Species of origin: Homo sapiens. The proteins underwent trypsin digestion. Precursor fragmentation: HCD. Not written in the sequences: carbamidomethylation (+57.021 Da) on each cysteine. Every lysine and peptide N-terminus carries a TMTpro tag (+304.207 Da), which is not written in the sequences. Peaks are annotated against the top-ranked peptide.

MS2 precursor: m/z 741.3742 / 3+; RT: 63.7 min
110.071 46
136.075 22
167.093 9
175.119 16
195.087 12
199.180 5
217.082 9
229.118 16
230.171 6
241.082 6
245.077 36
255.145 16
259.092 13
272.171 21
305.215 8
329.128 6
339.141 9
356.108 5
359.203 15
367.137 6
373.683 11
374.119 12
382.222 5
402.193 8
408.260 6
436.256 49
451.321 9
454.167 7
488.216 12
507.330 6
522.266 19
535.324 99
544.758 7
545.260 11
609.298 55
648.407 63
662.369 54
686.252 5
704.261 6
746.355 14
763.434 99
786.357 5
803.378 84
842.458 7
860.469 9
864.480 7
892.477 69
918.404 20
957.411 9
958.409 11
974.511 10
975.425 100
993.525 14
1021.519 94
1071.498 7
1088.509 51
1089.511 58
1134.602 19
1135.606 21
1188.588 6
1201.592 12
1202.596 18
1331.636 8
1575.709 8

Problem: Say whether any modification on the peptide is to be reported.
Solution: No, none.

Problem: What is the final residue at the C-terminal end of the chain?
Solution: Arginine (R).

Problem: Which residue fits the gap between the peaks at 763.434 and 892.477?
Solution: It works out to 129.043, which fits glutamate (E) (residue mass 129.043).

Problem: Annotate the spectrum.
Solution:
110.071 imm. H
136.075 imm. Y
167.093 internal-GH-CO
175.119 y1
195.087 internal-GH
217.082 internal-DE-CO
229.118 internal-ID
241.082 internal-EE-H2O
245.077 internal-DE
255.145 y2-NH3
259.092 internal-EE
272.171 y2
305.215 cleaved tag
356.108 internal-DEE-H2O
359.203 y3
367.137 internal-GDGH
373.683 y6++
374.119 internal-DEE
402.193 y7++
408.260 a1
436.256 b1
488.216 y9++
507.330 a2
522.266 y4
535.324 b2
544.758 y10++
609.298 y5
648.407 b3
746.355 y6
763.434 b4
786.357 y7-NH3
803.378 y7
864.480 a5
892.477 b5
918.404 y8
957.411 y9-H2O
958.409 y9-NH3
975.425 y9
993.525 a6
1021.519 b6
1088.509 y10
1089.511 y10 isotope
1134.602 b7
1135.606 b7 isotope
1201.592 y11

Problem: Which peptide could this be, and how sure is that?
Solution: MVIDEELLGDGHSYSPR
Certainty: 0.99
Other possibilities: n/a

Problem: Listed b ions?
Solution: b1, b2, b3, b4, b5, b6 and b7.

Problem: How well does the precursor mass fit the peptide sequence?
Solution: By calculation the m/z is 741.3743, which means an error of -0.1 ppm.

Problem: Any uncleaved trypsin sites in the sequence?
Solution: The peptide contains none.

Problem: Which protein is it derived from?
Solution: Proteasome subunit beta type-4 (PSMB4, P28070), residues 115 to 131.